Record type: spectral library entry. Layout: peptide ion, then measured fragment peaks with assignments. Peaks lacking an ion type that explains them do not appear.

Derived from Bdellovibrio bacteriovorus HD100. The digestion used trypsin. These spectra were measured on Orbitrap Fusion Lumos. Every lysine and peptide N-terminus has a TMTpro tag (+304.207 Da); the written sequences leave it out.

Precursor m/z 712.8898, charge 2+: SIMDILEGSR
'245.124': 34 y2-NH3
'262.151': 32 y2
'302.145': 60 y3-NH3
'305.214': 53 cleaved tag
'319.172': 471 y3
'360.158': 44 int(IMD)
'392.245': 147 b1
'431.187': 57 y4-NH3
'448.215': 62 y4
'477.335': 41 a2
'505.329': 97 b2
'544.268': 37 y5-NH3
'561.298': 84 y5
'636.371': 72 b3
'674.381': 999 y6
'703.883': 119 precursor-H2O^2
'751.396': 713 b4
'789.409': 75 y7
'864.479': 285 b5
'920.449': 101 y8
'977.564': 134 b6
'1033.529': 88 y9
'1106.605': 117 b7
Confidence: almost certain